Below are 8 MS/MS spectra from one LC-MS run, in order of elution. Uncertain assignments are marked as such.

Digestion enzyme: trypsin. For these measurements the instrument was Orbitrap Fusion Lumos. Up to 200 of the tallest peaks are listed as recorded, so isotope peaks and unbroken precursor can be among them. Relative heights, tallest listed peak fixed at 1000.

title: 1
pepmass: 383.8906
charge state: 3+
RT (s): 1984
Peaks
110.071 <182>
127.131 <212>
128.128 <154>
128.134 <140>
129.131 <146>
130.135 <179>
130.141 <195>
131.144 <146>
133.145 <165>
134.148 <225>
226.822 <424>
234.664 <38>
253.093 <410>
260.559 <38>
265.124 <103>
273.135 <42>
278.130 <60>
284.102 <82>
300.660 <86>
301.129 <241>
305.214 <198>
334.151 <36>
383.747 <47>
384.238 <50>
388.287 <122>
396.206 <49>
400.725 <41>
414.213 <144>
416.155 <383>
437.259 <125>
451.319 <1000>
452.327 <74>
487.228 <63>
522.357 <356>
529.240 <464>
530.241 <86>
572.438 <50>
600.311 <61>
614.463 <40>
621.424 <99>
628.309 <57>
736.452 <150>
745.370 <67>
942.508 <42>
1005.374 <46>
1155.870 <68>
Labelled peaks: 451.319 -> y(1); 522.357 -> y(2); 621.424 -> y(3); 736.452 -> y(4); 437.259 -> y(5) 2+; 414.213 -> b(3); 529.240 -> b(4); 265.124 -> b(4) 2+; 628.309 -> b(5); 396.206 -> b(3)-H2O; 600.311 -> a(5); 253.093 -> internal HD; 273.135 -> internal YH-CO; 301.129 -> internal YH; 416.155 -> internal YHD; 110.071 -> imm H; 305.214 -> tag ion; 127.131 -> reporter; 128.128 -> reporter; 128.134 -> reporter; 129.131 -> reporter; 130.135 -> reporter; 130.141 -> reporter; 131.144 -> reporter; 133.145 -> reporter; 134.148 -> reporter; 452.327 -> y(1) isotope; 530.241 -> b(4) isotope
Sequence: LYHDVAK(tmtpro)
Certainty: 0.99
Close rivals: none found

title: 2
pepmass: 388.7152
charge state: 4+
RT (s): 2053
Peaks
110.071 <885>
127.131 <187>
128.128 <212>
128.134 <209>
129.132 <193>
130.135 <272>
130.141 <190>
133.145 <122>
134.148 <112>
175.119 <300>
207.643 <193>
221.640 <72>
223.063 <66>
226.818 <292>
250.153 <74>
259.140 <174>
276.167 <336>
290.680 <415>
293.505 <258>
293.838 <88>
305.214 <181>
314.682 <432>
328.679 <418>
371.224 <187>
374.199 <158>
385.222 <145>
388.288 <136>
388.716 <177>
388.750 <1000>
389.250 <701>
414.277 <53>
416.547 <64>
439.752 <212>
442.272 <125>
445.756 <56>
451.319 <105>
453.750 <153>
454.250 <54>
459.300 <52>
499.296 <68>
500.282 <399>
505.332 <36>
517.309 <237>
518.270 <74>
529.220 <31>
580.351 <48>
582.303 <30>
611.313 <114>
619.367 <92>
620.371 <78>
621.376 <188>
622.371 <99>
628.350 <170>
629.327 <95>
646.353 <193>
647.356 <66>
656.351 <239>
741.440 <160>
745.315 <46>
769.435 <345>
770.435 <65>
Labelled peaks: no assignments
Sequence: unassigned

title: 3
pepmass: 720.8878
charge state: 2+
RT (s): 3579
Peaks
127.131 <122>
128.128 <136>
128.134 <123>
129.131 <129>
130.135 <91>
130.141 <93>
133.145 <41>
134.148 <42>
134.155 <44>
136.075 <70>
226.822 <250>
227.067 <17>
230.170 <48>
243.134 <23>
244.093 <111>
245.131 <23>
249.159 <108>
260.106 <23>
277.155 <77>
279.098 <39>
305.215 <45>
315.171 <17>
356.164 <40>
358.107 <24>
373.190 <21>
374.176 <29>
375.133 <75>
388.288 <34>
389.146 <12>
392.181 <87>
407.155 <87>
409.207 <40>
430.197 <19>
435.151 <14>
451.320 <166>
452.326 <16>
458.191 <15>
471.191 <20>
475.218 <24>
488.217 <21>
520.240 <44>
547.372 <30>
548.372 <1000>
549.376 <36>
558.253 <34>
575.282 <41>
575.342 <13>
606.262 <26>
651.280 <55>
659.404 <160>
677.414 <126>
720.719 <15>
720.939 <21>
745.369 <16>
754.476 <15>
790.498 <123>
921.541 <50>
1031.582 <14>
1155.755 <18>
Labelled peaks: 451.320 -> y(1); 548.372 -> y(2); 677.414 -> y(3); 790.498 -> y(4); 921.541 -> y(5); 277.155 -> b(2); 392.181 -> b(3); 520.240 -> b(4); 651.280 -> b(5); 659.404 -> y(3)-H2O; 1031.582 -> y(6)-H2O; 249.159 -> a(2); 243.134 -> internal LE; 244.093 -> internal DQ; 245.131 -> internal ML; 260.106 -> internal QM; 279.098 -> internal YD; 356.164 -> internal MLE-H2O; 373.190 -> internal QML; 374.176 -> internal MLE; 375.133 -> internal DQM; 407.155 -> internal YDQ; 488.217 -> internal DQML; 136.075 -> imm Y; 305.215 -> tag ion; 127.131 -> reporter; 128.128 -> reporter; 128.134 -> reporter; 129.131 -> reporter; 130.135 -> reporter; 130.141 -> reporter; 133.145 -> reporter; 134.148 -> reporter; 134.155 -> reporter; 452.326 -> y(1) isotope; 549.376 -> y(2) isotope
Sequence: LYDQMLEPK(tmtpro)
Certainty: 0.99
Close rivals: none found

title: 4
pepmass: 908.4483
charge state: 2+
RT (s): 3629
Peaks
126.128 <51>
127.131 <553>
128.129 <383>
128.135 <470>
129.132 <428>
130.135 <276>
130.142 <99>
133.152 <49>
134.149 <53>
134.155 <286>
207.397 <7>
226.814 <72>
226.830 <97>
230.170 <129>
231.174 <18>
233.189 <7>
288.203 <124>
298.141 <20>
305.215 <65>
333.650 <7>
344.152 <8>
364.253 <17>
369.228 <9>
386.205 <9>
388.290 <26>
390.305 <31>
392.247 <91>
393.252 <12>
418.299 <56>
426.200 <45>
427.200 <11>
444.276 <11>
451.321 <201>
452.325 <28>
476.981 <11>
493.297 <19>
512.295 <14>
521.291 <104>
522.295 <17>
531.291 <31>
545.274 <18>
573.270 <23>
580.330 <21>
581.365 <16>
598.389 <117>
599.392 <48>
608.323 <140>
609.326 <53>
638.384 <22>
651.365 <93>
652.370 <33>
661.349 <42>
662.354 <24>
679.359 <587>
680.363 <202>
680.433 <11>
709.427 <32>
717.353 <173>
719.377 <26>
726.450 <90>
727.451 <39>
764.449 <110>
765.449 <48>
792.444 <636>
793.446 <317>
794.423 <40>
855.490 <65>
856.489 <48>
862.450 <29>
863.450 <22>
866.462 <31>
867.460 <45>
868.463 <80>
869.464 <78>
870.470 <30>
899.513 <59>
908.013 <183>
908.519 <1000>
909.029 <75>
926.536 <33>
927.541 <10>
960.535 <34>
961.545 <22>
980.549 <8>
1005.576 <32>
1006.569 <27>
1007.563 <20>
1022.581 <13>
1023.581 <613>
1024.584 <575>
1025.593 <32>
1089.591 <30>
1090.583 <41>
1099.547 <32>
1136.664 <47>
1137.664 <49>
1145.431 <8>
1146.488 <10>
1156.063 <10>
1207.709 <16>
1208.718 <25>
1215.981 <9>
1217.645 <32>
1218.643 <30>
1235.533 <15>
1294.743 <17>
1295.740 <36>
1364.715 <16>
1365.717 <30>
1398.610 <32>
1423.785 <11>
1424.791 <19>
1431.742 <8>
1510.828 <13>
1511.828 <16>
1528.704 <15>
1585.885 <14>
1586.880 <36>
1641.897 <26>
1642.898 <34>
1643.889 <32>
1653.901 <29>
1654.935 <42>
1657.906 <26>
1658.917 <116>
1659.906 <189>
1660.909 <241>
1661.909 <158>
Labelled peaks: 288.203 -> y(2); 531.291 -> y(5); 717.353 -> y(7); 1235.533 -> y(12); 1398.610 -> y(13); 418.299 -> b(1); 581.365 -> b(2); 638.384 -> b(3); 1099.547 -> b(7); 1528.704 -> b(12); 386.205 -> y(3)-NH3; 390.305 -> a(1); 305.215 -> tag ion; 126.128 -> reporter; 127.131 -> reporter; 128.129 -> reporter; 128.135 -> reporter; 129.132 -> reporter; 130.135 -> reporter; 130.142 -> reporter; 133.152 -> reporter; 134.149 -> reporter; 134.155 -> reporter
Sequence: (tmtpro)-IYGMNTN(deam)GEGADLR
Certainty: 0.35
Close rivals: none found

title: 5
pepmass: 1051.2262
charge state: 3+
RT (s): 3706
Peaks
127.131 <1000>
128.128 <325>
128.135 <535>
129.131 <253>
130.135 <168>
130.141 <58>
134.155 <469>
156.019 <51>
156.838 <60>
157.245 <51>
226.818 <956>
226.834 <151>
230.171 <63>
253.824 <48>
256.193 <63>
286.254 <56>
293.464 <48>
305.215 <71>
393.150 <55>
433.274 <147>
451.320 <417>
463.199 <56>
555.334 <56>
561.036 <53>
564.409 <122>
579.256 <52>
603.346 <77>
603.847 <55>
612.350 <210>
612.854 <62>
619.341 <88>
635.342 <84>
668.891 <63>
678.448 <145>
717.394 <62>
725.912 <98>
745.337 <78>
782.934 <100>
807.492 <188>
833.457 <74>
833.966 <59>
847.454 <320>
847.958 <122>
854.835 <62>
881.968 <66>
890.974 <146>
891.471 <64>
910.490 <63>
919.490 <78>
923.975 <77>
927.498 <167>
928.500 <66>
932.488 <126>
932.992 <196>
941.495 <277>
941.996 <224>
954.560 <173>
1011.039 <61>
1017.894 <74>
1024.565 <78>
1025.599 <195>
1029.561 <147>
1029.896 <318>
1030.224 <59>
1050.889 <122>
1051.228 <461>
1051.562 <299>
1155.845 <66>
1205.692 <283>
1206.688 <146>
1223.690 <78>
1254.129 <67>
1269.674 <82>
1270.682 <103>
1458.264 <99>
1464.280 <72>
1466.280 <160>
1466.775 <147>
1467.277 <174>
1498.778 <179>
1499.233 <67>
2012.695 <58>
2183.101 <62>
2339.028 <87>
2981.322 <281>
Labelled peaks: 451.320 -> y(1); 564.409 -> y(2); 678.448 -> y(3); 807.492 -> y(4); 954.560 -> y(5); 1025.599 -> y(6); 635.342 -> y(8) 2+; 433.274 -> b(1); 619.341 -> b(3); 1223.690 -> b(6); 612.350 -> b(6) 2+; 668.891 -> b(7) 2+; 725.912 -> b(8) 2+; 782.934 -> b(9) 2+; 847.454 -> b(10) 2+; 890.974 -> b(11) 2+; 941.495 -> b(12) 2+; 1205.692 -> y(8)-CH4SO; 603.346 -> b(6)-H2O 2+; 717.394 -> b(8)-NH3 2+; 881.968 -> b(11)-H2O 2+; 932.488 -> b(12)-H2O 2+; 1029.561 -> p-CH4SO 3+; 1050.889 -> p 3+; 463.199 -> internal PM(ox)AF; 305.215 -> tag ion; 127.131 -> reporter; 128.128 -> reporter; 128.135 -> reporter; 129.131 -> reporter; 130.135 -> reporter; 130.141 -> reporter; 134.155 -> reporter; 603.847 -> b(6)-H2O 2+ isotope; 612.854 -> b(6) 2+ isotope; 847.958 -> b(10) 2+ isotope; 891.471 -> b(11) 2+ isotope; 932.992 -> b(12)-H2O 2+ isotope; 941.996 -> b(12) 2+ isotope; 1029.896 -> p-CH4SO 3+ isotope; 1030.224 -> p-CH4SO 3+ 2nd isotope; 1051.228 -> p 3+ isotope; 1051.562 -> p 3+ 2nd isotope; 1206.688 -> y(8)-CH4SO isotope
Sequence: (tmtpro)-QGEGK(tmtpro)DLNNESTPM(ox)AFENIK(tmtpro) isolated at M+1
Certainty: 0.90
Close rivals: (tmtpro)-QGEGK(tmtpro)DLNNESTP(ox)MAFENIK(tmtpro) isolated at M+1, 0.05
The doubt is over which residue is modified.

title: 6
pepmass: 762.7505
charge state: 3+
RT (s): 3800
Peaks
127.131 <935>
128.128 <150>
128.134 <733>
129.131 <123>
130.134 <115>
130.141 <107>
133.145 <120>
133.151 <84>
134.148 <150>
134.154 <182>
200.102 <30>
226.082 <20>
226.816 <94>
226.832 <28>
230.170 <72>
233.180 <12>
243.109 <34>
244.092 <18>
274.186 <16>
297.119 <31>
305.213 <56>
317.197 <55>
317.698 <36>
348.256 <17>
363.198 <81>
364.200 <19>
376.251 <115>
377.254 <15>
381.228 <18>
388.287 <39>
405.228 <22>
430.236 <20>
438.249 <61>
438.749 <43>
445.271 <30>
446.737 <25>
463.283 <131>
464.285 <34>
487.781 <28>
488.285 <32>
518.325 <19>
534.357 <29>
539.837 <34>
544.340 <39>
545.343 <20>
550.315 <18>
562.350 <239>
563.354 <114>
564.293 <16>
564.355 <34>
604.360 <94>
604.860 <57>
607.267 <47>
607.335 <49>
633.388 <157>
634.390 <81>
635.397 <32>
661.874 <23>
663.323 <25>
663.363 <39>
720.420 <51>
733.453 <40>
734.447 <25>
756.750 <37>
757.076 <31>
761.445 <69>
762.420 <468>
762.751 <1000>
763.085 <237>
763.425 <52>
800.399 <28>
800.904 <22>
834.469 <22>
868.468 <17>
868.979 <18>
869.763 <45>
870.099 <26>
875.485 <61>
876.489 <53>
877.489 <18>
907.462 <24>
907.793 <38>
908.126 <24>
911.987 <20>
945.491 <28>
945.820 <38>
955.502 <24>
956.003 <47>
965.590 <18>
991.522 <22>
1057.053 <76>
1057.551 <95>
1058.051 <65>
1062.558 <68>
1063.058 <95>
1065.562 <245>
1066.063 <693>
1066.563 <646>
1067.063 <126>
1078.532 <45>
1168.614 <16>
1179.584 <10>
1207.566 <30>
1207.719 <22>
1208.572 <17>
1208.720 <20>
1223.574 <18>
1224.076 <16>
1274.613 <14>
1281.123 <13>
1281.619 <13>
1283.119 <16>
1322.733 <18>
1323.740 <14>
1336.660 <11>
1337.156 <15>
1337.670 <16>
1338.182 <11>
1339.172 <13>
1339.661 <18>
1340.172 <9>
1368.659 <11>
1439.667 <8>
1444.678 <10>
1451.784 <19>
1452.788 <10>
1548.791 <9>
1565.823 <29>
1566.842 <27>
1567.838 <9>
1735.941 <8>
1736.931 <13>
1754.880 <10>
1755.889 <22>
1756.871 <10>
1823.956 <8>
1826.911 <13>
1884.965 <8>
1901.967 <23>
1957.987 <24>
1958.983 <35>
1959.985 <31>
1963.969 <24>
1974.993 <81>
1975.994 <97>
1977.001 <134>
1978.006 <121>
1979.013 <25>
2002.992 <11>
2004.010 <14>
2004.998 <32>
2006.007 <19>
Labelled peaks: 274.186 -> y(2); 405.228 -> y(3); 965.590 -> y(5); 539.837 -> y(6) 2+; 1207.719 -> y(7); 604.360 -> y(7) 2+; 1322.733 -> y(8); 661.874 -> y(8) 2+; 1451.784 -> y(9); 1565.823 -> y(10); 1735.941 -> y(12); 868.468 -> y(12) 2+; 911.987 -> y(13) 2+; 955.502 -> y(14) 2+; 376.251 -> b(1); 463.283 -> b(2); 550.315 -> b(3); 607.335 -> b(4); 720.420 -> b(5); 834.469 -> b(6); 1078.532 -> b(8); 1207.566 -> b(9); 1548.791 -> y(10)-NH3; 445.271 -> b(2)-H2O; 945.491 -> b(7)-H2O; 348.256 -> a(1); 1179.584 -> a(9); 756.750 -> p-NH3 3+; 762.420 -> p 3+; 305.213 -> tag ion; 127.131 -> reporter; 128.128 -> reporter; 128.134 -> reporter; 129.131 -> reporter; 130.134 -> reporter; 130.141 -> reporter; 133.145 -> reporter; 133.151 -> reporter; 134.148 -> reporter; 134.154 -> reporter; 377.254 -> b(1) isotope; 464.285 -> b(2) isotope; 604.860 -> y(7) 2+ isotope; 762.751 -> p 3+ isotope; 763.085 -> p 3+ 2nd isotope; 763.425 -> p 3+ 3rd isotope; 956.003 -> y(14) 2+ isotope; 1208.572 -> b(9) isotope; 1208.720 -> y(7) isotope; 1323.740 -> y(8) isotope; 1452.788 -> y(9) isotope; 1736.931 -> y(12) isotope
Sequence: (tmtpro)-ASSGLNEDEIQK(tmtpro)MVR isolated at M+1
Certainty: 0.99
Close rivals: none found

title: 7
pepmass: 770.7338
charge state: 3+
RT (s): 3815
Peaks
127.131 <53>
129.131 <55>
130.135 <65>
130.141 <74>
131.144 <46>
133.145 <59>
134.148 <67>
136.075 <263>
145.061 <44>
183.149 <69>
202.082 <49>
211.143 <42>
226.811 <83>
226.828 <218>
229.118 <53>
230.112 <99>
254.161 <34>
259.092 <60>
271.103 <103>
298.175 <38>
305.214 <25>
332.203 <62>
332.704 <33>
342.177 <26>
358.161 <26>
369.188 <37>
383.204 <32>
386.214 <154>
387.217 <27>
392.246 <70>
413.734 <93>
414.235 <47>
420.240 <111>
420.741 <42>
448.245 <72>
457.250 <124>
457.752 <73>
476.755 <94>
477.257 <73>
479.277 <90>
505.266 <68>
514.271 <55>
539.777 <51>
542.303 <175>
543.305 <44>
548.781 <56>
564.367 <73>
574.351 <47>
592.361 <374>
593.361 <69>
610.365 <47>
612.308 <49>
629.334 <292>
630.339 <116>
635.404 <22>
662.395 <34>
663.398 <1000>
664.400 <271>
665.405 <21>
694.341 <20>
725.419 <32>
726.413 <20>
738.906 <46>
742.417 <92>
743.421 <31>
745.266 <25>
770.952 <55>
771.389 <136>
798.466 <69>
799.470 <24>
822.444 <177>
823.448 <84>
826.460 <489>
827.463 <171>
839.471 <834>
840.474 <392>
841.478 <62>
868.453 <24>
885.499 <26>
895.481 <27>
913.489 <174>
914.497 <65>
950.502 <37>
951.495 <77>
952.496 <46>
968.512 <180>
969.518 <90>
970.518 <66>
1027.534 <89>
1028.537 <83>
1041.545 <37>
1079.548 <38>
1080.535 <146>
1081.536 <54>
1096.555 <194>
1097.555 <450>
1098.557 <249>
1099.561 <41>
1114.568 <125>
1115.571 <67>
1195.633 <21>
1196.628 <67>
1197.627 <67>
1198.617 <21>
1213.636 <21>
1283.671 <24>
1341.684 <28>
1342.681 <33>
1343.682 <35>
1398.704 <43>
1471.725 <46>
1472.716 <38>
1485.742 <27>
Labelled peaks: 230.112 -> y(2); 386.214 -> y(3); 542.303 -> y(5); 629.334 -> y(6); 742.417 -> y(7); 839.471 -> y(8); 420.240 -> y(8) 2+; 968.512 -> y(9); 1097.555 -> y(10); 1196.628 -> y(11); 392.246 -> b(1); 479.277 -> b(2); 592.361 -> b(3); 663.398 -> b(4); 826.460 -> b(5); 913.489 -> b(6); 1027.534 -> b(8); 1114.568 -> b(9); 1213.636 -> b(10); 1342.681 -> b(11); 1471.725 -> b(12); 369.188 -> y(3)-NH3; 612.308 -> y(6)-NH3; 822.444 -> y(8)-NH3; 950.502 -> y(9)-H2O; 951.495 -> y(9)-NH3; 1079.548 -> y(10)-H2O; 1080.535 -> y(10)-NH3; 574.351 -> b(3)-H2O; 895.481 -> b(6)-H2O; 1096.555 -> b(9)-H2O; 1195.633 -> b(10)-H2O; 564.367 -> a(3); 635.404 -> a(4); 798.466 -> a(5); 885.499 -> a(6); 145.061 -> internal SG; 183.149 -> internal PL-CO; 202.082 -> internal SGG; 211.143 -> internal PL; 229.118 -> internal VE; 254.161 -> internal RP; 259.092 -> internal EE; 298.175 -> internal PLS; 358.161 -> internal VEE; 610.365 -> internal PLSGVR; 136.075 -> imm Y; 305.214 -> tag ion; 127.131 -> reporter; 129.131 -> reporter; 130.135 -> reporter; 130.141 -> reporter; 131.144 -> reporter; 133.145 -> reporter; 134.148 -> reporter; 387.217 -> y(3) isotope; 420.741 -> y(8) 2+ isotope; 543.305 -> y(5) isotope; 593.361 -> b(3) isotope; 630.339 -> y(6) isotope; 664.400 -> b(4) isotope; 665.405 -> b(4) 2nd isotope; 743.421 -> y(7) isotope; 799.470 -> a(5) isotope; 823.448 -> y(8)-NH3 isotope; 827.463 -> b(5) isotope; 840.474 -> y(8) isotope; 841.478 -> y(8) 2nd isotope; 914.497 -> b(6) isotope; 952.496 -> y(9)-NH3 isotope; 969.518 -> y(9) isotope; 970.518 -> y(9) 2nd isotope; 1028.537 -> b(8) isotope; 1081.536 -> y(10)-NH3 isotope; 1098.557 -> y(10) isotope; 1099.561 -> y(10) 2nd isotope; 1115.571 -> b(9) isotope; 1197.627 -> y(11) isotope; 1343.682 -> b(11) isotope; 1472.716 -> b(12) isotope
Sequence: (tmtpro)-SSLAYSGGSVEEPLSGVRPN
Certainty: 0.99
Close rivals: none found

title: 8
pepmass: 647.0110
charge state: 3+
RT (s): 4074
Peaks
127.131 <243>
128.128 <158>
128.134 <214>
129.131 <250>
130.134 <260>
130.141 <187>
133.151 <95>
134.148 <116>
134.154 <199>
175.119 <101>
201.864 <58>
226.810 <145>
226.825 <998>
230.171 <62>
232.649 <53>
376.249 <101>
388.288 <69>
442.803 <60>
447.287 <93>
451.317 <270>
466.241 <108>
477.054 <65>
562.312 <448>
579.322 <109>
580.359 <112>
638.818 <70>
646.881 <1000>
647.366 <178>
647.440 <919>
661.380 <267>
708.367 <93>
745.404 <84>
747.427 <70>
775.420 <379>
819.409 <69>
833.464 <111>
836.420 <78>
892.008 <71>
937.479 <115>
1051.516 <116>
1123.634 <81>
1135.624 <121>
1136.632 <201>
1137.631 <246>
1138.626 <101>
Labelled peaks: 175.119 -> y(1); 466.241 -> y(3); 579.322 -> y(4); 708.367 -> y(5); 836.420 -> y(6); 937.479 -> y(7); 1051.516 -> y(8); 376.249 -> b(1); 447.287 -> b(2); 562.312 -> b(3); 661.380 -> b(4); 775.420 -> b(5); 819.409 -> y(6)-NH3; 747.427 -> a(5); 127.131 -> reporter; 128.128 -> reporter; 128.134 -> reporter; 129.131 -> reporter; 130.134 -> reporter; 130.141 -> reporter; 133.151 -> reporter; 134.148 -> reporter; 134.154 -> reporter
Sequence: (tmtpro)-AADVNLNTQELTW(kyn)R
Certainty: 0.85
Close rivals: none found